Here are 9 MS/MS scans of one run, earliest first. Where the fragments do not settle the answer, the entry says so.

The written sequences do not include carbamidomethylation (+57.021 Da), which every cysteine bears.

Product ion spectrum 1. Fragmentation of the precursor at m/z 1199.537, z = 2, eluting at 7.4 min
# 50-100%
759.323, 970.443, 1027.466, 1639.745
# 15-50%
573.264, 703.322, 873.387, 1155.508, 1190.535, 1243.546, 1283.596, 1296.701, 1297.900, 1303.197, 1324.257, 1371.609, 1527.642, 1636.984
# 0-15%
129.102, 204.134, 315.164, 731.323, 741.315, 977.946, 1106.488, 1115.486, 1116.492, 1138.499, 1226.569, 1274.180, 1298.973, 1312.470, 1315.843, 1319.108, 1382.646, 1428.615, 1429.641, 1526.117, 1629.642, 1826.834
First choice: GESGNKGEP[+15.9949]GSVGAQGPP[+15.9949]GPSGEEGK 0.40
Matched peaks: y1-H2O (129.102), y2 (204.134), y3-H2O (315.164), b6 (573.264), y7 (703.322), a8 (731.323), b8-H2O (741.315), b8 (759.323), y9 (873.387), y10 (970.443), y11 (1027.466), y24 2+ (1106.488), b12 (1115.486), b12 iso1 (1116.492), y12-NH3 (1138.499), y12 (1155.508), parent-H2O 2+ (1190.535), y13 (1226.569), b14 (1243.546), y14 (1283.596), b15 (1371.609), y15 (1382.646), b16 (1428.615), y18 (1639.745)

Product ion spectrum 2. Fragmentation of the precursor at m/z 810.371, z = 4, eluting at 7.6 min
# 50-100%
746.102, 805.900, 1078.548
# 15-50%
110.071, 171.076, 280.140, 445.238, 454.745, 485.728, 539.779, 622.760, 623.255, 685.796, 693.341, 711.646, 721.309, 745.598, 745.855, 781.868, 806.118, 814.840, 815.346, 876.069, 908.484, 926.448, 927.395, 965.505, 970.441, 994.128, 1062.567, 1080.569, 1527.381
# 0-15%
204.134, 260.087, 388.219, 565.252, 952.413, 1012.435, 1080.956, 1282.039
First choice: DGSP[+15.9949]GGKGDRGENGSP[+15.9949]GAPGAP[+15.9949]GHP[+15.9949]GPP[+15.9949]GPVGPSGK 0.35
Matched peaks: imm H (110.071), internal-P[+15.9949]G (171.076), y2 (204.134), b3 (260.087), y4 (388.219), y5 (445.238), y10 2+ (454.745), y12 2+ (539.779), b12 2+ (565.252), y15 2+ (693.341), y33 4+ (745.598), y33 4+ iso1 (745.855), y33 4+ iso2 (746.102), y18 2+ (805.900), parent-NH3 4+ (806.118), b18 2+ (814.840), b18 2+ iso1 (815.346), y10 (908.484), y21 2+ (926.448), b21 2+ (927.395), y11 (965.505), b23 2+ (1012.435), y12 (1078.548), b24 2+ (1080.956)

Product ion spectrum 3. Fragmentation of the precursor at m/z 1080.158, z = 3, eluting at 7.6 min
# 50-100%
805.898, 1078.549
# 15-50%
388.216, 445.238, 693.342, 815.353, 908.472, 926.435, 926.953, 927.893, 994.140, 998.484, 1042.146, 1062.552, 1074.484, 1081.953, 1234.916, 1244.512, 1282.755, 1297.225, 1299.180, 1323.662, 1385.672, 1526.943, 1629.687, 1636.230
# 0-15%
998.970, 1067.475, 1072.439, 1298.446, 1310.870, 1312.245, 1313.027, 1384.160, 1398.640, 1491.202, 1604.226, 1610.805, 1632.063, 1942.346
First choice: DGSP[+15.9949]GGKGDRGENGSP[+15.9949]GAPGAP[+15.9949]GHP[+15.9949]GPP[+15.9949]GPVGPSGK 0.25
Matched peaks: y4 (388.216), y5 (445.238), y15 2+ (693.342), y18 2+ (805.898), y10 (908.472), y21 2+ (926.435), y23 2+ (998.484), b24-NH3 2+ (1072.439), parent-NH3 3+ (1074.484), y12 (1078.549), y15 (1385.672), y18 (1610.805)

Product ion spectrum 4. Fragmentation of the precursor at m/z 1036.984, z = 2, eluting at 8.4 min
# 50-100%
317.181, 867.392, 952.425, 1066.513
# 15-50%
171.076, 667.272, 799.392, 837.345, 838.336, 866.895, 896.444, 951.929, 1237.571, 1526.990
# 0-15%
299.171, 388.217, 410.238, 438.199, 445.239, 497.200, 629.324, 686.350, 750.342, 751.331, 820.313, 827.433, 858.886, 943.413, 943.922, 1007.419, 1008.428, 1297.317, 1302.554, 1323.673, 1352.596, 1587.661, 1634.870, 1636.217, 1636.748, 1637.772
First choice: GLP[+15.9949]GPP[+15.9949]GNNGNP[+15.9949]GPP[+15.9949]GPSGAP[+15.9949]GK 0.70; or GLP[+15.9949]GP[+15.9949]PGNNGNP[+15.9949]GPP[+15.9949]GPSGAP[+15.9949]GK 0.05
The fragments leave the site open.
Matched peaks (first sequence): internal-P[+15.9949]G (171.076), y3-H2O (299.171), y3 (317.181), y4 (388.217), internal-P[+15.9949]GPP[+15.9949]G (438.199), y5 (445.239), y7 (629.324), y8 (686.350), y9 (799.392), y19 2+ (866.895), y19 2+ iso1 (867.392), y10 (896.444), y21-NH3 2+ (943.413), y21-NH3 2+ iso1 (943.922), y21 2+ (951.929), y21 2+ iso1 (952.425), y12 (1066.513), y14 (1237.571)

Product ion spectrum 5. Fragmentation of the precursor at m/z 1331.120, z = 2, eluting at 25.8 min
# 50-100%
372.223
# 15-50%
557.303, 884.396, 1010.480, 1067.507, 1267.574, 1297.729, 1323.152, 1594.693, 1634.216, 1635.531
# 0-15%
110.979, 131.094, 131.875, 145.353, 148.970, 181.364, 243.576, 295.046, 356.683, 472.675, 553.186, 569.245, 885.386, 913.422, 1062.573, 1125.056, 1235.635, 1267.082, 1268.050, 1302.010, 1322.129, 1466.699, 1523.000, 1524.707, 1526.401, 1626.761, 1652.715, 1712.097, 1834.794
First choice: GAP[+15.9949]GDRGEAGPP[+15.9949]GPAGFAGPP[+15.9949]GADGQPGAK 0.35
Matched peaks: y4 (372.223), y6 (557.303), b10 (884.396), y10 (913.422), y11 (1010.480), y12 (1067.507), y28 2+ (1267.082), y28 2+ iso1 (1267.574), parent-H2O 2+ (1322.129), b18 (1594.693)

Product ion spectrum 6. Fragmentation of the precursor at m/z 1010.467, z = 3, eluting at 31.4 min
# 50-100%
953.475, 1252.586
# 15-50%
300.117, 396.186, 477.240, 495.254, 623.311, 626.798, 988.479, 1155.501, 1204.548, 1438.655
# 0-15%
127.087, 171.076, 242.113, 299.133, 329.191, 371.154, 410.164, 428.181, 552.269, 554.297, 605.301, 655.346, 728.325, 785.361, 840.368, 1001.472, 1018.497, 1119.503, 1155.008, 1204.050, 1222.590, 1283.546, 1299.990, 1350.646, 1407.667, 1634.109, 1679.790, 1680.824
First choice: GPP[+15.9949]GAVGAP[+15.9949]GPQGFQGP[+15.9949]AGEP[+15.9949]GEP[+15.9949]GQTGPAGPR 0.25; or GP[+15.9949]PGAVGAP[+15.9949]GPQGFQGP[+15.9949]AGEP[+15.9949]GEP[+15.9949]GQTGPAGPR 0.10
The fragments leave the site open.
Matched peaks (first sequence): a2 (127.087), internal-P[+15.9949]G (171.076), internal-P[+15.9949]GA (242.113), internal-QGP[+15.9949] (299.133), internal-GEP[+15.9949] (300.117), y3 (329.191), internal-P[+15.9949]AGE (371.154), b5 (396.186), y10 2+ (477.240), b6 (495.254), b7 (552.269), y6 (554.297), b8-H2O (605.301), b8 (623.311), y13 2+ (626.798), y7 (655.346), y10 (953.475), b12-NH3 (1001.472), b12 (1018.497), y25 2+ (1204.050), y25 2+ iso1 (1204.548), b14 (1222.590), y13 (1252.586), b15 (1350.646), b16 (1407.667), y15 (1438.655), y18 (1679.790)

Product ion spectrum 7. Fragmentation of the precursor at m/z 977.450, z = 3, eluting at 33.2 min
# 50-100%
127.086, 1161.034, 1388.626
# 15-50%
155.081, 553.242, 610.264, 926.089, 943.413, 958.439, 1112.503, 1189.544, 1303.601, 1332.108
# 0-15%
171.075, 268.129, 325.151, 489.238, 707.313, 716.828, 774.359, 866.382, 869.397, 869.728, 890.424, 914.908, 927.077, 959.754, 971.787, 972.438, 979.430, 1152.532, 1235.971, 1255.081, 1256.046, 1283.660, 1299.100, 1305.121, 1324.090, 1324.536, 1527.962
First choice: GPP[+15.9949]GPMGPPGLAGPP[+15.9949]GESGREGSP[+15.9949]GAEGSP[+15.9949]GR 0.40
Matched peaks: a2 (127.086), b2 (155.081), internal-P[+15.9949]G (171.075), b3 (268.129), b4 (325.151), y5 (489.238), b6 (553.242), b7 (610.264), b8 (707.313), y15 2+ (716.828), y18 2+ (866.382), y19 2+ (914.908), y30 3+ (926.089), y20 2+ (943.413), y31 3+ (958.439), parent-NH3 3+ (971.787), y24 2+ (1112.503), y25-NH3 2+ (1152.532), y25 2+ (1161.034), y26 2+ (1189.544), y27 2+ (1255.081), y28 2+ (1303.601), y29 2+ (1332.108), y30 2+ (1388.626)

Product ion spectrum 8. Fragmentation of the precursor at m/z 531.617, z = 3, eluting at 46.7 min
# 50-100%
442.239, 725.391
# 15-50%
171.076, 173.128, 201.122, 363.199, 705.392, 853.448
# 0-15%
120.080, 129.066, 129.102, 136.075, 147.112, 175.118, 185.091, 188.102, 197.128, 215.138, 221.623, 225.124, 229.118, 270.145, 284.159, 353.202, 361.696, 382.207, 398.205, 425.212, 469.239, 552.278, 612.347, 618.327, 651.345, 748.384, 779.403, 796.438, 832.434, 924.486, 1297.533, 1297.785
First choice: GATGLP[+15.9949]GVAGAP[+15.9949]GLP[+15.9949]GPR 0.35
Matched peaks: b2 (129.066), internal-P[+15.9949]G (171.076), y1 (175.118), internal-AP[+15.9949] (185.091), y4 2+ (221.623), internal-P[+15.9949]GV (270.145), internal-GLP[+15.9949] (284.159), y7 2+ (363.199), b5-H2O (382.207), internal-P[+15.9949]GVAG (398.205), y4-NH3 (425.212), y4 (442.239), internal-P[+15.9949]GVAGA (469.239), b7-H2O (552.278), y6 (612.347), b8-H2O (651.345), y7 (725.391), b10-H2O (779.403), y9 (853.448), y10 (924.486)

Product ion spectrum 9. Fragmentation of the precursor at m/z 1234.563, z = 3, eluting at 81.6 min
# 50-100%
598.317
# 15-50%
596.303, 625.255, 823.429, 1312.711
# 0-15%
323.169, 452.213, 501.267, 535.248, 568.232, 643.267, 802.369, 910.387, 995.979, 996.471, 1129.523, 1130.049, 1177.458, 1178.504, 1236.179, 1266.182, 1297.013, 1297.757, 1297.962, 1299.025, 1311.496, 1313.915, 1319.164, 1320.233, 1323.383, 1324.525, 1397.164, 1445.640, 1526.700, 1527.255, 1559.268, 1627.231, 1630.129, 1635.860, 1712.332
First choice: TGDSGPAGPP[+15.9949]GP[+15.9949]P[+15.9949]GPPGP[+15.9949]PGPPSGGYDFSFLPQPPQEK 0.10; or TGDSGPAGP[+15.9949]PGPP[+15.9949]GPP[+15.9949]GP[+15.9949]PGPPSGGYDFSFLPQPPQEK 0.10; or TGDSGPAGP[+15.9949]PGP[+15.9949]P[+15.9949]GPPGPP[+15.9949]GPPSGGYDFSFLPQPPQEK 0.10
The fragments leave the site open.
Matched peaks (first sequence): internal-PQP (323.169), internal-PPQE (452.213), y4 (501.267), internal-P[+15.9949]P[+15.9949]GPPG (535.248), b7-H2O (568.232), y5 (598.317), b8-H2O (625.255), b8 (643.267), y7 (823.429), b11 (910.387), y18 2+ (995.979)

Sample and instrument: Peptides were generated by digestion with trypsin. Which instrument? LTQ Orbitrap Velos.